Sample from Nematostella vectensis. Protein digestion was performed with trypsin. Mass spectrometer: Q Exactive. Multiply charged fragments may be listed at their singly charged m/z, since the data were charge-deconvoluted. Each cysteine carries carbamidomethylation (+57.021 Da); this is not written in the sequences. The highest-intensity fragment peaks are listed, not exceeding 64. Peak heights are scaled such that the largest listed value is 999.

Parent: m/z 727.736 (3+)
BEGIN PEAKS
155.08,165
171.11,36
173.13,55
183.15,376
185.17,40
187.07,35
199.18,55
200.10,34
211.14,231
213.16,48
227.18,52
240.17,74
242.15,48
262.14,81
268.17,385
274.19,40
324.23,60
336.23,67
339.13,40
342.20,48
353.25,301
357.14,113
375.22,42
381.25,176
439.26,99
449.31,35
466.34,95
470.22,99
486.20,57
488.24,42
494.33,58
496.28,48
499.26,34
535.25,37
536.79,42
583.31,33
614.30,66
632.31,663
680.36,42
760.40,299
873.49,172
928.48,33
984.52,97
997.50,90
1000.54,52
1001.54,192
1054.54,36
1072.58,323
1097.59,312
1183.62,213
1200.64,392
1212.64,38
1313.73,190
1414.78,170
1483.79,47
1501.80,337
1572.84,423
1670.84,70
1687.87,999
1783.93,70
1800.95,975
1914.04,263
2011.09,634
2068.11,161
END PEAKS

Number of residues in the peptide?
20 residues in total.

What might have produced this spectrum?
IGPLLDASTIQAQIKPCLDK
Conf.: 0.99

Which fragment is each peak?
int GP = 155.08, b2 = 171.11, int PL-CO = 183.15, int DA = 187.07, int LL-CO = 199.18, int QA = 200.10, int PL = 211.14, int LL = 227.18, a3 = 240.17, int IQ = 242.15, y2 = 262.14, b3 = 268.17, int PLL = 324.23, a4 = 353.25, y3 = 375.22, b4 = 381.25, int PLLD = 439.26, a5 = 466.34, int PCLD = 486.20, b5 = 494.33, y4 = 535.25, y9++ = 536.79, y5-H2O = 614.30, y5 = 632.31, y6 = 760.40, y7 = 873.49, y8-NH3 = 984.52, y8 = 1001.54, y9 = 1072.58, y10-NH3 = 1183.62, y10 = 1200.64, y11 = 1313.73, y12 = 1414.78, y13-H2O = 1483.79, y13 = 1501.80, y14 = 1572.84, y15-NH3 = 1670.84, y15 = 1687.87, y16-NH3 = 1783.93, y16 = 1800.95, y17 = 1914.04, y18 = 2011.09, y19 = 2068.11

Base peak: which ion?
Identity of m/z 1687.87: y15 - the last 15 residues (DASTIQAQIKPCLDK), charge 1+.

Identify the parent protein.
Phosphatase PP2A regulatory subunit A/Splicing factor 3B subunit 1-like HEAT repeat domain-containing protein (NEMVEDRAFT_v1g237453, A7SRI7), residues 547 to 566.

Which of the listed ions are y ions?
y2, y3, y4, y5, y6, y7, y8, y9, y10, y11, y12, y13, y14, y15, y16, y17, y18 and y19.

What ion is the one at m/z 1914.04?
The peak at m/z 1914.04 is y17: the last 17 residues (LLDASTIQAQIKPCLDK), charge 1+.